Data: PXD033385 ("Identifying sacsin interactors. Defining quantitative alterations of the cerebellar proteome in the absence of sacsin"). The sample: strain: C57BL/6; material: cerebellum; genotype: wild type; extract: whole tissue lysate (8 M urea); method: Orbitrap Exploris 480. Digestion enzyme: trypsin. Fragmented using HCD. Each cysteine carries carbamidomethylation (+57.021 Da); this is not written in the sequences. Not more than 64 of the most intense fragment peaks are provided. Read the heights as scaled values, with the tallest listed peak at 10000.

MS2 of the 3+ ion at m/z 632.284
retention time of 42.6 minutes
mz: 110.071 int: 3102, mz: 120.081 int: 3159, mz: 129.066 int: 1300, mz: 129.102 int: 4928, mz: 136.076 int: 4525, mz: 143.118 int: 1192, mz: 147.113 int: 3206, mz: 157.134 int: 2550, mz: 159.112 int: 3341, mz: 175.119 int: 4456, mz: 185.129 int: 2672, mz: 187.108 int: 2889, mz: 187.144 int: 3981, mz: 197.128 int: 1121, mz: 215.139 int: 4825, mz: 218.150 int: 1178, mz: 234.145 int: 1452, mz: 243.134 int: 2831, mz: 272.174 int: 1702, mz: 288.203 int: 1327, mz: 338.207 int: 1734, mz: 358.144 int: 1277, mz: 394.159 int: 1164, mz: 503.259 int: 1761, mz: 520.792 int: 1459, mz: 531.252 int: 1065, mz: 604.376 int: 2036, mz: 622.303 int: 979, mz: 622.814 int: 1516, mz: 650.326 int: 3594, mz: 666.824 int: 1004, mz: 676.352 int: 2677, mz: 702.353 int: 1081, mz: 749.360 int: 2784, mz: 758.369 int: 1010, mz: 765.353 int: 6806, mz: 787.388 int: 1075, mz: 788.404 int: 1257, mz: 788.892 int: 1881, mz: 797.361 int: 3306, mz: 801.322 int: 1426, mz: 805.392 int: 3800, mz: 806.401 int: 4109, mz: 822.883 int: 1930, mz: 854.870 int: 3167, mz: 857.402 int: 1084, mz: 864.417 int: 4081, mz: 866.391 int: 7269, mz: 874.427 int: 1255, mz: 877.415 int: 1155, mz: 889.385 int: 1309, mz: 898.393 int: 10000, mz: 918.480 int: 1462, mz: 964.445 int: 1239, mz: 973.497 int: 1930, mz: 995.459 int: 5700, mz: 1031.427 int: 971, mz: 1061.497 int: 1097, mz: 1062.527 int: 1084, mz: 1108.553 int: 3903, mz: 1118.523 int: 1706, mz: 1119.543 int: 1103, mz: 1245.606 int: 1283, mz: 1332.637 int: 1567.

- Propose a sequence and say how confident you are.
  1. VSDNM(+15.99)SHLMVDFAQER, high, 99%

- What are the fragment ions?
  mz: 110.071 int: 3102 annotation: immonium H, mz: 120.081 int: 3159 annotation: immonium F, mz: 129.066 int: 1300 annotation: unassigned, mz: 129.102 int: 4928 annotation: unassigned, mz: 136.076 int: 4525 annotation: unassigned, mz: 143.118 int: 1192 annotation: unassigned, mz: 147.113 int: 3206 annotation: unassigned, mz: 157.134 int: 2550 annotation: unassigned, mz: 159.112 int: 3341 annotation: a2+, mz: 175.119 int: 4456 annotation: y1+, mz: 185.129 int: 2672 annotation: unassigned, mz: 187.108 int: 2889 annotation: b2+, mz: 187.144 int: 3981 annotation: unassigned, mz: 197.128 int: 1121 annotation: unassigned, mz: 215.139 int: 4825 annotation: unassigned, mz: 218.150 int: 1178 annotation: unassigned, mz: 234.145 int: 1452 annotation: unassigned, mz: 243.134 int: 2831 annotation: unassigned, mz: 272.174 int: 1702 annotation: unassigned, mz: 288.203 int: 1327 annotation: unassigned, mz: 338.207 int: 1734 annotation: unassigned, mz: 358.144 int: 1277 annotation: unassigned, mz: 394.159 int: 1164 annotation: b7++, mz: 503.259 int: 1761 annotation: y4+, mz: 520.792 int: 1459 annotation: unassigned, mz: 531.252 int: 1065 annotation: unassigned, mz: 604.376 int: 2036 annotation: unassigned, mz: 622.303 int: 979 annotation: unassigned, mz: 622.814 int: 1516 annotation: unassigned, mz: 650.326 int: 3594 annotation: y5+, mz: 666.824 int: 1004 annotation: y11++, mz: 676.352 int: 2677 annotation: unassigned, mz: 702.353 int: 1081 annotation: unassigned, mz: 749.360 int: 2784 annotation: unassigned, mz: 758.369 int: 1010 annotation: unassigned, mz: 765.353 int: 6806 annotation: y6+, mz: 787.388 int: 1075 annotation: unassigned, mz: 788.404 int: 1257 annotation: unassigned, mz: 788.892 int: 1881 annotation: unassigned, mz: 797.361 int: 3306 annotation: y13++, mz: 801.322 int: 1426 annotation: unassigned, mz: 805.392 int: 3800 annotation: unassigned, mz: 806.401 int: 4109 annotation: unassigned, mz: 822.883 int: 1930 annotation: unassigned, mz: 854.870 int: 3167 annotation: y14++, mz: 857.402 int: 1084 annotation: unassigned, mz: 864.417 int: 4081 annotation: y7+, mz: 866.391 int: 7269 annotation: y15-CH4SO++, mz: 874.427 int: 1255 annotation: unassigned, mz: 877.415 int: 1155 annotation: unassigned, mz: 889.385 int: 1309 annotation: y15-H2O++, mz: 898.393 int: 10000 annotation: y15++, mz: 918.480 int: 1462 annotation: unassigned, mz: 964.445 int: 1239 annotation: unassigned, mz: 973.497 int: 1930 annotation: unassigned, mz: 995.459 int: 5700 annotation: y8+, mz: 1031.427 int: 971 annotation: b9+, mz: 1061.497 int: 1097 annotation: unassigned, mz: 1062.527 int: 1084 annotation: unassigned, mz: 1108.553 int: 3903 annotation: y9+, mz: 1118.523 int: 1706 annotation: unassigned, mz: 1119.543 int: 1103 annotation: unassigned, mz: 1245.606 int: 1283 annotation: y10+, mz: 1332.637 int: 1567 annotation: y11+.

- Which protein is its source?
  Fibronectin type III and SPRY domain-containing protein 1 (FSD1, Q9BTV5, Homo sapiens), residues 138 to 153 (other genes whose proteins hold it: 1).

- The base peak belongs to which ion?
  m/z 898.393 is identified as y15++, representing the last 15 residues (SDNMSHLMVDFAQER), charge 2+.

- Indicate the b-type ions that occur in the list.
  b2, b7 and b9.